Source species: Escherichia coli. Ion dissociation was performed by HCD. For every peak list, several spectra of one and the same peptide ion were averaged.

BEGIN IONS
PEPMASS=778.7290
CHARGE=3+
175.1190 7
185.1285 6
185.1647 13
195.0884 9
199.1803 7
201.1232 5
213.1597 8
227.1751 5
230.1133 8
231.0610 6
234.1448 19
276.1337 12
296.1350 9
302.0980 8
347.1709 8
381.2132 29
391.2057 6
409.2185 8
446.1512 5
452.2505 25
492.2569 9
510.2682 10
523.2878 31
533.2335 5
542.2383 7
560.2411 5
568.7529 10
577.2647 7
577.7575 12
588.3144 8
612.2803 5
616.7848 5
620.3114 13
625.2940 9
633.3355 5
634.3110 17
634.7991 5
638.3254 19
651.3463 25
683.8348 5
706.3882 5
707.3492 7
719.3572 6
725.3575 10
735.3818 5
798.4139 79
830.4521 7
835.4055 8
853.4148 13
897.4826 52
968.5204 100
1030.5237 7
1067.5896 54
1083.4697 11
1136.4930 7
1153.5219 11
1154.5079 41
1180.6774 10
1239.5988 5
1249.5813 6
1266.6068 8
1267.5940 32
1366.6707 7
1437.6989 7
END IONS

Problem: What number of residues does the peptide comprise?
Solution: Length: 22 residues.

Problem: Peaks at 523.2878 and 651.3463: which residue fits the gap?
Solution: The gap comes to 128.0585. The residue that fits is glutamine (Q), residue mass 128.0586.

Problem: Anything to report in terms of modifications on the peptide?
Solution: Yes, it has deamidation on N9.

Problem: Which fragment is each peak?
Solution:
  185.1285 int AL
  185.1647 int LV-CO
  195.0884 b2
  213.1597 int LV
  230.1133 int TQ
  231.0610 int N[+0.9840]D
  234.1448 y2
  276.1337 int FQ
  296.1350 b3
  302.0980 int N[+0.9840]DA
  347.1709 int FQA
  381.2132 y3
  391.2057 b4-H2O
  409.2185 b4
  446.1512 int SQN[+0.9840]D
  452.2505 y4
  492.2569 b5-H2O
  510.2682 b5
  523.2878 y5
  533.2335 b10-H2O^2+
  542.2383 b10^2+
  568.7529 b11-H2O^2+
  577.7575 b11^2+
  620.3114 b6-H2O
  625.2940 b12-H2O^2+
  633.3355 y6-H2O
  638.3254 b6
  651.3463 y6
  683.8348 b13^2+
  707.3492 b7-H2O
  719.3572 b14^2+
  725.3575 b7
  798.4139 y7
  835.4055 b8-H2O
  853.4148 b8
  897.4826 y8
  968.5204 y9
  1067.5896 y10
  1083.4697 b10
  1136.4930 b11-H2O
  1154.5079 b11
  1180.6774 y11
  1239.5988 a12
  1249.5813 b12-H2O
  1267.5940 b12
  1366.6707 b13
  1437.6989 b14

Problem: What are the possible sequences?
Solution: GHTLTQSQN[+0.9840]DALVAVFQAAFSK
Match probability: 99%